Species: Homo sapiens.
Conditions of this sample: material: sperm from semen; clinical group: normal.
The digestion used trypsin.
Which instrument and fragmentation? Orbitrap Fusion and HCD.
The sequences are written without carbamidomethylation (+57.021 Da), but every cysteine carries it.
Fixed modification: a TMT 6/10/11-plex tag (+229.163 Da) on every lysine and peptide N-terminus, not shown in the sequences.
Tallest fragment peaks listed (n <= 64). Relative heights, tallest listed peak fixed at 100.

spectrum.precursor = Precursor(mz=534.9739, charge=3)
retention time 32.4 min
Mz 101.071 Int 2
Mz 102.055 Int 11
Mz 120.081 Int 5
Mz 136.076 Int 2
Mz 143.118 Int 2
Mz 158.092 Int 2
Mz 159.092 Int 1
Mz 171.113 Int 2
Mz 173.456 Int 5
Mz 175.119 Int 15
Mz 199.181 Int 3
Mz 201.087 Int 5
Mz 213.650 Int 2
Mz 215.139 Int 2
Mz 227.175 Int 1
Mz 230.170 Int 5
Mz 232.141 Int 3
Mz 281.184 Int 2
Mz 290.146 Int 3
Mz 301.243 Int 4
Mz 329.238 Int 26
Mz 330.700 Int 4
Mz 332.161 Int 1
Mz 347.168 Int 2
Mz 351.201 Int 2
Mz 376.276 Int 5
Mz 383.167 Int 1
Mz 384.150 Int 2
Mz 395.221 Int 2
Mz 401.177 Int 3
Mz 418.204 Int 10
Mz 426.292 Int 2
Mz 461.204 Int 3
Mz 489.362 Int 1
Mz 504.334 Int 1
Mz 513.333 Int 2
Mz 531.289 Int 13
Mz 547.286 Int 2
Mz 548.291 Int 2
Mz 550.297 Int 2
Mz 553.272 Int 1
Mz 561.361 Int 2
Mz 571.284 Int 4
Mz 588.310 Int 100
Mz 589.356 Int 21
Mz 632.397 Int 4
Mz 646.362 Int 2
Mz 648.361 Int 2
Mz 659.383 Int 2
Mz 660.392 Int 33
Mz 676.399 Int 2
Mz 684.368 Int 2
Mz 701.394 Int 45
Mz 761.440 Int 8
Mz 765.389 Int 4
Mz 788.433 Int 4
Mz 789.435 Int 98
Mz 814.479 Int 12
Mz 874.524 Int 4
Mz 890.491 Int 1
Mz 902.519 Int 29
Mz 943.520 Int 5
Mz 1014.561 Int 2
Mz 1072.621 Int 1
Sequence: VPYAELLGLQDR (high, 99%)
Bond coverage: 11 of 11
Observed mass: 1601.900 Da
Order not fixed by the main ion series: none
Marked peaks: 101.071: immonium Q, 102.055: immonium E, 136.076: immonium Y, 143.118: int LG-CO, 158.092: y1-NH3, 171.113: int LG, 175.119: y1, 199.181: int LL-CO, 201.087: int AE, 227.175: int LL, 230.170: cleaved tag, 290.146: y2, 301.243: a1, 329.238: b1, 332.161: int PYA, 351.201: y6²⁺, 401.177: y3-NH3, 418.204: y3, 426.292: b2, 461.204: int PYAE, 531.289: y4, 561.361: a3, 571.284: y5-NH3, 588.310: y5, 589.356: b3, 632.397: a4, 660.392: b4, 684.368: y6-NH3, 701.394: y6, 761.440: a5, 789.435: b5, 814.479: y7, 874.524: a6, 902.519: b6, 943.520: y8, 1014.561: y9, 1072.621: b8